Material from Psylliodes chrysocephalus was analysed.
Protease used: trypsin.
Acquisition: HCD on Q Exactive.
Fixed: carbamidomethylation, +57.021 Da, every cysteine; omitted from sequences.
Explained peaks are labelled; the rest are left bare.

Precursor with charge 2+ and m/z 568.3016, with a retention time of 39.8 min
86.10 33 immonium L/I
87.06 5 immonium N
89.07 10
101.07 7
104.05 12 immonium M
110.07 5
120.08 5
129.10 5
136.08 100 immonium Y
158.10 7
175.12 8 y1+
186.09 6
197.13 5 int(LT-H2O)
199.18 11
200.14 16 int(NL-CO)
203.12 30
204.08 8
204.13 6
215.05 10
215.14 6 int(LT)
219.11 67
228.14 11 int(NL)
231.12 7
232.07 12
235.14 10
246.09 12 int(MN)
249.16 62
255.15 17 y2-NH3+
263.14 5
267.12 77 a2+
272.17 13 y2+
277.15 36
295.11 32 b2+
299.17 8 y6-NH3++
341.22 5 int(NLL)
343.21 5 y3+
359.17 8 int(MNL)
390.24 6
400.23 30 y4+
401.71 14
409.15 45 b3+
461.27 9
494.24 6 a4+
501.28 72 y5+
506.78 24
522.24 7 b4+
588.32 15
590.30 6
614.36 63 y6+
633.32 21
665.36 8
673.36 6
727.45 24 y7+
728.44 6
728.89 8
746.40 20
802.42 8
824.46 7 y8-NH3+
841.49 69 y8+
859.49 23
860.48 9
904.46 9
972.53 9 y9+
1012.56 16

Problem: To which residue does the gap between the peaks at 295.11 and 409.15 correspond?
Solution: The spacing of 114.04 matches asparagine (N), whose residue mass is 114.04.

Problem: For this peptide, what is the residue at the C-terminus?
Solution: Arginine, R.

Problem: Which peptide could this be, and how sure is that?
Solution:
  YMNLLTGAPR: 99%

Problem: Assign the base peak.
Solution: m/z: 136.08 | Ion: immonium Y | Description: the immonium ion of tyrosine

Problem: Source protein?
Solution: MICOS complex subunit MIC60 (PSYICH_LOCUS14393, A0A9P0D8Y2), residues 679 to 688.

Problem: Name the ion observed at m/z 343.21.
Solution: Peak m/z 343.21 -> y3+: the last 3 residues (APR), charge 1+.

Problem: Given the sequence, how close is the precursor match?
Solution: Error +2.7 ppm vs. calculated m/z 568.3001.